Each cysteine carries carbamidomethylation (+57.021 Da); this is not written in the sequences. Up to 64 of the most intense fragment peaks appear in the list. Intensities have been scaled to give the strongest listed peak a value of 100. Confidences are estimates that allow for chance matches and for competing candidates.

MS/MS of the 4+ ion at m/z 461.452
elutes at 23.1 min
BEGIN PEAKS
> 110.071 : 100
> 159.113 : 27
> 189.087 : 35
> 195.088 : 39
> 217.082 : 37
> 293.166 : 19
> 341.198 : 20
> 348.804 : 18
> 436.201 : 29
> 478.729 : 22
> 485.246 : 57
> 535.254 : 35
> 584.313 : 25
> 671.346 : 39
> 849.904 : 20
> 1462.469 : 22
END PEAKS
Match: SEGHSENSDTQSVSGHGK, 0.90
Mods: none | Elemental formula: C71H111N25O33 | Theoretical neutral mass: 1841.7776 Da | Matched intensity: 65% | Bonds covered: 5 of 17 | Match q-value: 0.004 | Protein's organism: Homo sapiens | Measured neutral mass: 1841.779 Da | Peptide ends: one end was not made by the enzyme
Assignments: 110.071 [immonium H], 189.087 [a_2], 195.088 [internal GH], 217.082 [b_2], 341.198 [y_3], 485.246 [y_5], 584.313 [y_6], 671.346 [y_7]

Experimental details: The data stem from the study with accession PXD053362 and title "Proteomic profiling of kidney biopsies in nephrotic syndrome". Organism(s): Homo sapiens. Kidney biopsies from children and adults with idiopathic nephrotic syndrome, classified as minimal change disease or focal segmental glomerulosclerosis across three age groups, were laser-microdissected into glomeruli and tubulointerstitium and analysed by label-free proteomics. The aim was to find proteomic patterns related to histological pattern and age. Sample details: material: laser-microdissected kidney biopsy tissue (FFPE); clinical group: idiopathic nephrotic syndrome. Proteins were subjected to digestion with trypsin. Tandem mass spectra were obtained on Orbitrap Exploris 480 by means of HCD fragmentation.